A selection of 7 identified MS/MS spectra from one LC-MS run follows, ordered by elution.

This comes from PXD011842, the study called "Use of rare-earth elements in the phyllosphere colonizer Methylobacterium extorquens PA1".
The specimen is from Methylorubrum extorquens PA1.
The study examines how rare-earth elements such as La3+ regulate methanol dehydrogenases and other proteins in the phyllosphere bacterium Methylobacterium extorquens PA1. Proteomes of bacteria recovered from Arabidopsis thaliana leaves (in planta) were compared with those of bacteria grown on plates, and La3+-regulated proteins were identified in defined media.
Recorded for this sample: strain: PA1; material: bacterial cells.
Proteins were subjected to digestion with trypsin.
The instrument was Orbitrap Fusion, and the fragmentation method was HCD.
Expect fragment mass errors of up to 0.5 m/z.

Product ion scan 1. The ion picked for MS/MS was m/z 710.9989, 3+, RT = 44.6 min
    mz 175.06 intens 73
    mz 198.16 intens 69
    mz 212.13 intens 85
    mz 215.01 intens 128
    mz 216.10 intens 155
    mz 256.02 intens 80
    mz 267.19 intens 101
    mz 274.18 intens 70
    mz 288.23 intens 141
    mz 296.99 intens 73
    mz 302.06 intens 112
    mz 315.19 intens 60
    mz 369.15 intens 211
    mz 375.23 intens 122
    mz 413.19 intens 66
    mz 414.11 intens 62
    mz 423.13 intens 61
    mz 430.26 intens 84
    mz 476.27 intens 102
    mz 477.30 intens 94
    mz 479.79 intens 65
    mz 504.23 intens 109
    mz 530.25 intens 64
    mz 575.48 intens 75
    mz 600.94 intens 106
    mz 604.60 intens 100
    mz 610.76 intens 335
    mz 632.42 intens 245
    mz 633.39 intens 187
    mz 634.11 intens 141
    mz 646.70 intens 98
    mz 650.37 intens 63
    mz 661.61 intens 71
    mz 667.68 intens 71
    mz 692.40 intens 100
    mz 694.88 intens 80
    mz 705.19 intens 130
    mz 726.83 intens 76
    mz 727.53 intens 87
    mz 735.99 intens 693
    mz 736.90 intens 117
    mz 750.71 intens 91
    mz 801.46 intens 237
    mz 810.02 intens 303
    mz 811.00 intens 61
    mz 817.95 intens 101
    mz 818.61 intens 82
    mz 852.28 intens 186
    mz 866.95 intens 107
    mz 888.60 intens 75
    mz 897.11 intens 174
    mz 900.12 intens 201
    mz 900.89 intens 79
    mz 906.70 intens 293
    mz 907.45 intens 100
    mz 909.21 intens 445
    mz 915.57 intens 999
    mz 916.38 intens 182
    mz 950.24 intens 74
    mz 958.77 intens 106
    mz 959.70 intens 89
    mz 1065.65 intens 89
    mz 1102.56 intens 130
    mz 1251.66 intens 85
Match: NTVNTMPPATMDAFRDHGR
Match confidence: 0.90
Interpreted peaks:
175.06	y1
198.16	b2-H2O
215.01	y2-NH3 or b4 2+
216.10	b2
315.19	b3
369.15	y3
530.25	b5
634.11	b17 3+
705.19	precursor-H2O 3+
726.83	y13-H2O 2+
735.99	y13 2+
801.46	y14 2+
852.28	y15 2+
900.12	y16-H2O 2+
909.21	y16 2+
958.77	y17 2+

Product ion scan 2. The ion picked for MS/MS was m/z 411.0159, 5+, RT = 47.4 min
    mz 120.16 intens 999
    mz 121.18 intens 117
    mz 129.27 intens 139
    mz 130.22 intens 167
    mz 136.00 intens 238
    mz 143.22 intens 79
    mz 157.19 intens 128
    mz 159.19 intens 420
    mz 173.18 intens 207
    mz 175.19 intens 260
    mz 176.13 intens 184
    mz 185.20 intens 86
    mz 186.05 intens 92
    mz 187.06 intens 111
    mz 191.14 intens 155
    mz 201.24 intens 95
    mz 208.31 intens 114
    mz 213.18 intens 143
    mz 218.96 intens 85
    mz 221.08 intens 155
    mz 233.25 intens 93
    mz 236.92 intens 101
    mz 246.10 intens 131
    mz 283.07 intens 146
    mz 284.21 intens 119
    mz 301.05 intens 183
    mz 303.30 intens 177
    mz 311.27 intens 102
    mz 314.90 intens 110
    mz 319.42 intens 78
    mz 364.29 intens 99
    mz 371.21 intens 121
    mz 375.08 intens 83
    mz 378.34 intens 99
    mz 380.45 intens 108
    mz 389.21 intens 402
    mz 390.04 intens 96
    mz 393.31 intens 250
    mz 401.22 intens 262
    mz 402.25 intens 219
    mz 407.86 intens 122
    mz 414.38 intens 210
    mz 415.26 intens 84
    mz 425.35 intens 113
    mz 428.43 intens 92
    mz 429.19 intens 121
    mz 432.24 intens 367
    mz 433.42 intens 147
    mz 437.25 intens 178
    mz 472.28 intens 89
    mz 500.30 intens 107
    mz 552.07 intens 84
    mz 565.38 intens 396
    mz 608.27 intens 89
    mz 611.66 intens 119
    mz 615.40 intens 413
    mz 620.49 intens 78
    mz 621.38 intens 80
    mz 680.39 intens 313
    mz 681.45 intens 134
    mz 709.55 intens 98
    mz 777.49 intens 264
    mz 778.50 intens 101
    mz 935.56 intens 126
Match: LFTVHYHAFASPDYVKR
Match confidence: 0.99
Interpreted peaks:
120.16	imm F
136.00	imm Y
143.22	y2-H2O 2+
157.19	y1-H2O
175.19	y1
233.25	a2
303.30	y2
389.21	y6 2+
565.38	y4
680.39	y5
681.45	y5 M+1
777.49	y6
778.50	y6 M+1
935.56	y8

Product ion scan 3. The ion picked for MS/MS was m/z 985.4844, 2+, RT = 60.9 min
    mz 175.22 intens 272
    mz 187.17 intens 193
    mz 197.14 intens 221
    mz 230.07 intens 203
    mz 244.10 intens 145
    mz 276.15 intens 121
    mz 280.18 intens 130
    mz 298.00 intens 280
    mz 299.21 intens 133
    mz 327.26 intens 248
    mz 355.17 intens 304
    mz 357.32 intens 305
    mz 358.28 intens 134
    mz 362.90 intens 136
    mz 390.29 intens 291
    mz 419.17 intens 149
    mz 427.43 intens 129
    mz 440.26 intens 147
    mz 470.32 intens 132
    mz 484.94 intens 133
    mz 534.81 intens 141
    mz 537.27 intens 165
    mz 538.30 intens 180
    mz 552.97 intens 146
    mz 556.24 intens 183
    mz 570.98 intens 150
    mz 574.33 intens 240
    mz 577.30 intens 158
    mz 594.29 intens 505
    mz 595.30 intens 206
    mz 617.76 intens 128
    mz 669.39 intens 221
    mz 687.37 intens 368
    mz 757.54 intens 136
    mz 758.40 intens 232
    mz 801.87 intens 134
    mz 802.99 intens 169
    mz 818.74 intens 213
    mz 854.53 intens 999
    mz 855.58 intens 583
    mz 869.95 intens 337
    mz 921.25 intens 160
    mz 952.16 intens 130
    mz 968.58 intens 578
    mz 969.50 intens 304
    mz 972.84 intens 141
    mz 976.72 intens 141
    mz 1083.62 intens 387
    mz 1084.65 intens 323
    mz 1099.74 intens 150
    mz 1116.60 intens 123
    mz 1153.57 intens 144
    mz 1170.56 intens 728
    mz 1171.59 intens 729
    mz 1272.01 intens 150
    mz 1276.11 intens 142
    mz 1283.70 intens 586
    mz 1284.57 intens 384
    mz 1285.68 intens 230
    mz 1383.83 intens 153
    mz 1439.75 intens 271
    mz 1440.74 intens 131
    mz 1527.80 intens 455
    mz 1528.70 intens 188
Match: ITTQSGVLSDNPYGFNTR
Match confidence: 0.99
Interpreted peaks:
175.22	y1
187.17	a2
197.14	b2-H2O
276.15	y2
390.29	y3
427.43	b4-NH3
537.27	y4
594.29	y5
595.30	y5 M+1
669.39	b7-H2O
687.37	b7
757.54	y6
854.53	y7
855.58	y7 M+1
968.58	y8
969.50	y8 M+1
976.72	precursor-H2O 2+
1083.62	y9
1084.65	y9 M+1
1116.60	b11
1153.57	y10-NH3
1170.56	y10
1283.70	y11
1284.57	y11 M+1
1439.75	y13
1440.74	y13 M+1

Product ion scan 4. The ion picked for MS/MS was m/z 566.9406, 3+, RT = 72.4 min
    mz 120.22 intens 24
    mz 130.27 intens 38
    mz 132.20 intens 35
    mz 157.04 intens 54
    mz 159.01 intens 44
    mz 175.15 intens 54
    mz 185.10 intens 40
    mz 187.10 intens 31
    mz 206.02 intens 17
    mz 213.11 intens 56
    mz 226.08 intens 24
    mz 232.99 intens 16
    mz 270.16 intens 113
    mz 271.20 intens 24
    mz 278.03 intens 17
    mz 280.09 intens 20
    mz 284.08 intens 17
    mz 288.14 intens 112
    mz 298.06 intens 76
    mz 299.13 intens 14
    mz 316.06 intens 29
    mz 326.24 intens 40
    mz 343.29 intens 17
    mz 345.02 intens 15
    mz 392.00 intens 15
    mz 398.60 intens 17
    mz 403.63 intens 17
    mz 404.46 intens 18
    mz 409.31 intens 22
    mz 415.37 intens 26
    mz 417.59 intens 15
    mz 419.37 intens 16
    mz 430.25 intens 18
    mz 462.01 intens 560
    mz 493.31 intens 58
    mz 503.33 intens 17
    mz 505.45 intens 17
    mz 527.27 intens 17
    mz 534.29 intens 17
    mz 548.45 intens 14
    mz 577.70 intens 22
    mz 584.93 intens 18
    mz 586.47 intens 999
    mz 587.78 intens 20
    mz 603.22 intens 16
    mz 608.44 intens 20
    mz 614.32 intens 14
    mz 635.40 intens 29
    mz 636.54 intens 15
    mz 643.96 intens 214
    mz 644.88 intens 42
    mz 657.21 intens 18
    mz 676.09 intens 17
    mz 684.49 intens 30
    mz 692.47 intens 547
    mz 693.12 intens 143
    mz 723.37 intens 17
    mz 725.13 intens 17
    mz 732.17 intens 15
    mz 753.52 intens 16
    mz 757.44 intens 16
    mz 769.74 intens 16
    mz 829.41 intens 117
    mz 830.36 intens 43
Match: EWPDWRPPSEMLR
Match confidence: 0.99
Interpreted peaks:
157.04	y1-H2O
159.01	imm W
175.15	y1
270.16	y2-H2O
288.14	y2
298.06	b2-H2O
316.06	b2
415.37	y7 2+
462.01	y11 3+
493.31	y8 2+
586.47	y9 2+
635.40	y5
636.54	y5 M+1
643.96	y10 2+
692.47	y11 2+
829.41	y7
830.36	y7 M+1

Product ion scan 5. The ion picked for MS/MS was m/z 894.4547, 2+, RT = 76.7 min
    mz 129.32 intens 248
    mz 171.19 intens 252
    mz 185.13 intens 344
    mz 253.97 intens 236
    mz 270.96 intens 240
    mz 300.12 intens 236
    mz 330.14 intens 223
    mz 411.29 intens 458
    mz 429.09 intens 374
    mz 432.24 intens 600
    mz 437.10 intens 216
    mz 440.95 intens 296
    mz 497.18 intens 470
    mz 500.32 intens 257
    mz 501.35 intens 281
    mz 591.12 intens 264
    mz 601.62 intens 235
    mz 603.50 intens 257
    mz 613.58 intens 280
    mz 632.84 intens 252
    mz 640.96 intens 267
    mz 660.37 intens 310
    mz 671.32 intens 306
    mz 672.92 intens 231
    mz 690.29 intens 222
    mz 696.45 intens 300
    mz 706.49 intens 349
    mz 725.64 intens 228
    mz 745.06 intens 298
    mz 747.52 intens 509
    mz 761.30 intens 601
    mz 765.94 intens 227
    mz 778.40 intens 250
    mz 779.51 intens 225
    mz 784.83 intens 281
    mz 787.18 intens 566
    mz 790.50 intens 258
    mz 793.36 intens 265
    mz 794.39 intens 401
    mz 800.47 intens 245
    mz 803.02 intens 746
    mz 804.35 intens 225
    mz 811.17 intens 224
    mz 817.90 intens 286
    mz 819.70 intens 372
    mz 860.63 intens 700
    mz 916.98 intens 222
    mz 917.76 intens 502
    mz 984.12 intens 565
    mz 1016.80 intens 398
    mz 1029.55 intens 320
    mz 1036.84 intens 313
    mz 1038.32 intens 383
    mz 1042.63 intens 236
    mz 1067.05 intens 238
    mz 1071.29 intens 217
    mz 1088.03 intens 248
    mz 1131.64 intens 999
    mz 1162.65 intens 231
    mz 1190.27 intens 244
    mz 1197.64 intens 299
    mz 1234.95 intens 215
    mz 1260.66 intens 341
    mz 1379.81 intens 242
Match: VLDSLEDGVVTLDAEGR
Match confidence: 0.90
Interpreted peaks:
185.13	a2
300.12	a3
432.24	y4
500.32	a5
660.37	y6
761.30	y7
860.63	y8
1131.64	y11
1260.66	y12

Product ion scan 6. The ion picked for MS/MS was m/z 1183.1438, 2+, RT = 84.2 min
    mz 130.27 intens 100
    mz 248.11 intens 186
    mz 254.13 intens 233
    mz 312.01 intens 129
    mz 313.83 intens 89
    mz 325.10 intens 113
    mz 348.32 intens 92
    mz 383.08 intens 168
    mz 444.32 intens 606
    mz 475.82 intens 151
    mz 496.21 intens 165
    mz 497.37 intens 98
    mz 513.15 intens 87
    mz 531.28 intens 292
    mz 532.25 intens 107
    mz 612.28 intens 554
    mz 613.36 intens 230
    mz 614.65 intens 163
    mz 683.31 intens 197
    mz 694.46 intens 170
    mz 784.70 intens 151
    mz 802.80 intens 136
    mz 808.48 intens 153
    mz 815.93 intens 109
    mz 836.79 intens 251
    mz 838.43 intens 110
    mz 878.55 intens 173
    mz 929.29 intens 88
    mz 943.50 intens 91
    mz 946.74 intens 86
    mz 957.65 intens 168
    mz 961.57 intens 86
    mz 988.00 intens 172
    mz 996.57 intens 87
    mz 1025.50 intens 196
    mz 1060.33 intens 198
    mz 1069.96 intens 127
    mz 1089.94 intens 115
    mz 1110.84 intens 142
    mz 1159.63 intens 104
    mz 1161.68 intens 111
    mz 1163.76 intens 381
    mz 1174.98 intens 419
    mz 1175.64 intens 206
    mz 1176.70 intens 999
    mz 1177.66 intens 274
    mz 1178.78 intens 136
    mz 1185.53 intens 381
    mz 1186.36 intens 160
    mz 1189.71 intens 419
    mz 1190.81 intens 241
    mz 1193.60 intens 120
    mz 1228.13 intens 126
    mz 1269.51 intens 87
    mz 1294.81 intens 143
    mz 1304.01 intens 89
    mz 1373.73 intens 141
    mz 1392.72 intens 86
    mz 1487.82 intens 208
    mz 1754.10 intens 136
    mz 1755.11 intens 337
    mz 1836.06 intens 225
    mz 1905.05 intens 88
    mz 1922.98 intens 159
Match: NRPEDAPIGLIPVDALYSPVTK
Match confidence: 0.90
Interpreted peaks:
248.11	y2
254.13	b2-NH3
444.32	y4
531.28	y5
532.25	y5 M+1
612.28	b5
613.36	b5 M+1
683.31	b6
694.46	y6
878.55	y8
961.57	b18 2+
1159.63	b11-NH3
1174.98	precursor-NH3 2+
1176.70	b11
1177.66	b11 M+1
1189.71	y11
1190.81	y11 M+1
1487.82	b14
1754.10	y17
1905.05	b18-NH3

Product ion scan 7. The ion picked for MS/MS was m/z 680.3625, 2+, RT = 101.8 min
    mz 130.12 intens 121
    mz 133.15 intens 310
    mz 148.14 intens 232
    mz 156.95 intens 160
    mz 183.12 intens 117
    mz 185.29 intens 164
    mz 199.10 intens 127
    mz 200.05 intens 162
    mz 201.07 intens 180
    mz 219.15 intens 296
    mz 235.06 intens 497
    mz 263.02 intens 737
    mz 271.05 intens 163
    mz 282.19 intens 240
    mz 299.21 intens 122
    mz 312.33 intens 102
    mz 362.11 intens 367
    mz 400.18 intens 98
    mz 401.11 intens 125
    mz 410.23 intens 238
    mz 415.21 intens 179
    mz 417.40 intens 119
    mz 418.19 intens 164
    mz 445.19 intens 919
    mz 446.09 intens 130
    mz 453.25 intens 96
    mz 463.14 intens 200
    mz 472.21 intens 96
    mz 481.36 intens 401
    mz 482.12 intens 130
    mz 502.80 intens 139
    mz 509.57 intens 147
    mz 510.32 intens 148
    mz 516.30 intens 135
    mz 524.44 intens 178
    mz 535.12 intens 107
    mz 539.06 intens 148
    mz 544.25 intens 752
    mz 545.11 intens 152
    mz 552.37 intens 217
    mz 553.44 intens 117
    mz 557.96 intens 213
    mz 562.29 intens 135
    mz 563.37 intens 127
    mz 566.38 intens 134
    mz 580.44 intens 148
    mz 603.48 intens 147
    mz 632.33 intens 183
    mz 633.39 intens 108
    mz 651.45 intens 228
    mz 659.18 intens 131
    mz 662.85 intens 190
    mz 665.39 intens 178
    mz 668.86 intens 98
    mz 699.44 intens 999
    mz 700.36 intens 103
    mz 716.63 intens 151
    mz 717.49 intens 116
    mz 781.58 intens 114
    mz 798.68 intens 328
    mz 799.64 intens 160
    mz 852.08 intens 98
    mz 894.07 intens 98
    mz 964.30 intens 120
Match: DFVTVVPLAQAAE
Match confidence: 0.99
Interpreted peaks:
148.14	y1
201.07	y2-H2O
219.15	y2
235.06	a2
263.02	b2
362.11	b3
400.18	y4-H2O
418.19	y4
445.19	b4-H2O
446.09	b4-H2O M+1
463.14	b4
472.21	y5-NH3
544.25	b5-H2O
545.11	b5-H2O M+1
562.29	b5
699.44	y7
700.36	y7 M+1
798.68	y8
799.64	y8 M+1